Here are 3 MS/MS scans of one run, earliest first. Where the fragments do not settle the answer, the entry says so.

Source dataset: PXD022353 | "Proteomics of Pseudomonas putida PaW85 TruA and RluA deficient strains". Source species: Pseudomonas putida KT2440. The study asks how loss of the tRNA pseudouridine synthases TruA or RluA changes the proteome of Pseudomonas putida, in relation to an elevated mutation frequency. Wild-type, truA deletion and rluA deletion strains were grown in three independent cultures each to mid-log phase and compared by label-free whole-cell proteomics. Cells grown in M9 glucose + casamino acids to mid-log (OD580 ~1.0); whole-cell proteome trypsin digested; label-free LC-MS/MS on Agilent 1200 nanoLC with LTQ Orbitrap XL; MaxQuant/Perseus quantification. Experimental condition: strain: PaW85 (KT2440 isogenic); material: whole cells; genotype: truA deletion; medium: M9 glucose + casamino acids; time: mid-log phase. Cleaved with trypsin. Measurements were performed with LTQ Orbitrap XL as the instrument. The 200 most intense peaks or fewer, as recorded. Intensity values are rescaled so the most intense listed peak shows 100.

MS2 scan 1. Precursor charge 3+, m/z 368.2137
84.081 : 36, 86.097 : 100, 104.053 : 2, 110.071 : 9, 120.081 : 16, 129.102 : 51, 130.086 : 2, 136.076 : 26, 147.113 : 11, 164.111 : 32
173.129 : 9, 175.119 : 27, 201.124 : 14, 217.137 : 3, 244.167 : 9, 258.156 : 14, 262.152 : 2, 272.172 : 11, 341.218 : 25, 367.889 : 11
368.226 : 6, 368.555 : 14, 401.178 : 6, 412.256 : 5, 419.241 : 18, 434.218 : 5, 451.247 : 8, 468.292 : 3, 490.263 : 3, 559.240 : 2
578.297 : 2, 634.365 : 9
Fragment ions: 147.113 [y1 +K], 244.167 [y2 +P], 341.218 [y3 +P], 412.256 [y4 +A], 578.297 [b5], 129.102 [y1-H2O], 130.086 [y1-NH3], 84.081 [imm K-NH3], 86.097 [imm L/I], 136.076 [imm Y]
Assignment: KAQSYLAPPK (prob. 0.99)
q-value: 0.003
Observed mass: 1101.619 Da
Order taken from the database: K1-Y5

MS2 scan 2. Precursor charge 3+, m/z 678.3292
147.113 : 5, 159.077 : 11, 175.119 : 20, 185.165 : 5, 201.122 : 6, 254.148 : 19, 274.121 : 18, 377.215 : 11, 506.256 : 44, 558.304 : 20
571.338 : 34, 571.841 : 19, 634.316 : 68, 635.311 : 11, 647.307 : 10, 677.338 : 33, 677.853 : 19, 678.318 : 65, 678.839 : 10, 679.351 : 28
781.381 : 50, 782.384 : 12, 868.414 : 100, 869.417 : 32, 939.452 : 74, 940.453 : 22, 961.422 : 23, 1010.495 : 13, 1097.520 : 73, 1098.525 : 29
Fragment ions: 175.119 [y1 +R], 377.215 [y3 +TT], 506.256 [y4 +E], 634.316 [y5 +Q], 781.381 [y6 +F], 868.414 [y7 +S], 939.452 [y8 +A], 1010.495 [y9 +A], 1097.520 [y10 +S], 159.077 [b2 +AS], 254.148 [b3-H2O], 201.122 [internal SL], 782.384 [y6 13C], 869.417 [y7 13C], 940.453 [y8 13C], 1098.525 [y10 13C]
Assignment: ASLSTESFISAASFQETTR (prob. 0.99)
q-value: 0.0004
Observed mass: 2031.966 Da
Order taken from the database: A1-S2, L3-I9

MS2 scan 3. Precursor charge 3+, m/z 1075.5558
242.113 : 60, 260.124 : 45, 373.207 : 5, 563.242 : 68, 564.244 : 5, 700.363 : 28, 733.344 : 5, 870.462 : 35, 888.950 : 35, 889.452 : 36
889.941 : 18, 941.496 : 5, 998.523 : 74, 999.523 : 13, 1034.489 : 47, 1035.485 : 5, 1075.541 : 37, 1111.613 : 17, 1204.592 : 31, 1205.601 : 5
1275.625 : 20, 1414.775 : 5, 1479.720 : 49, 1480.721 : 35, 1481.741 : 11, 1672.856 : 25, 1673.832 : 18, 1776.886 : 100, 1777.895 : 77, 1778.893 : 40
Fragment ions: 700.363 [y6], 870.462 [y8 +GL], 941.496 [y9 +A], 998.523 [y10 +G], 1111.613 [y11 +I], 1414.775 [b14], 1672.856 [b16 +EE], 260.124 [a3], 999.523 [y10 13C]
Assignment: ESALGAGAREVFLIEEPMAAAIGAGLPVEEAR (prob. 0.60); or none of these (prob. 0.40)
Observed mass: 3223.646 Da